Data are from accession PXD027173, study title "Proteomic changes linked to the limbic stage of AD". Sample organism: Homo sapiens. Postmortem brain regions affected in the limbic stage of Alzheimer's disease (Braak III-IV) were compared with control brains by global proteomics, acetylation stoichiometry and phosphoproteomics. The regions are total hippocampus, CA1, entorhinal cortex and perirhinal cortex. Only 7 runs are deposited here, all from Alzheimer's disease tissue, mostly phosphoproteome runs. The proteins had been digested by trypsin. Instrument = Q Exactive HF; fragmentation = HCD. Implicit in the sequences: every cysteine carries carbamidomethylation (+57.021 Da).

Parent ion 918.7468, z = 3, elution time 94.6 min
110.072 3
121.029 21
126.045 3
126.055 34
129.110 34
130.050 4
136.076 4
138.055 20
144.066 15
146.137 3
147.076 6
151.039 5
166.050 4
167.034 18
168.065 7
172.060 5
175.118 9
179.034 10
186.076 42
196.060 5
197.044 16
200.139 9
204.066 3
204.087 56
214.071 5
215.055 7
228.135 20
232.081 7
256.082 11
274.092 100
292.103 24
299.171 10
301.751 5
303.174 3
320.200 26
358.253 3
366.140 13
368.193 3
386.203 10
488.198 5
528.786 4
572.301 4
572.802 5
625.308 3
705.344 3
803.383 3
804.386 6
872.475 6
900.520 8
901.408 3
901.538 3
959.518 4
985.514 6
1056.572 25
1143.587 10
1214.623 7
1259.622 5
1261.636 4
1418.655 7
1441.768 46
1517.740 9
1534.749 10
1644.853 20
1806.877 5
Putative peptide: NLASPSPSTLVEAR with O-linked sugar of composition HexNAc2Hex2NeuAc2 (+1312.455 Da) (unlocalised)
Probability correct: 90%
Other possibilities: -
Observed mass: 2753.219 Da
Explained peaks: oxonium HexNAc fragment 138.055; oxonium HexNAc fragment 144.066; oxonium HexNAc-2H2O 168.065; y1 175.118; oxonium HexNAc-H2O 186.076; a2 200.139; oxonium HexNAc 204.087; b2 228.135; oxonium NeuAc-H2O 274.092; oxonium NeuAc 292.103; b3 299.171; oxonium HexHexNAc 366.140; b4-18 368.193; b4 386.203; y10^2 528.786; y11^2 572.301; y11^2 iso1 572.802; y8 872.475; y9 959.518; y10 1056.572; y11 1143.587; y12 1214.623; Y0 1441.768; Y1 1644.853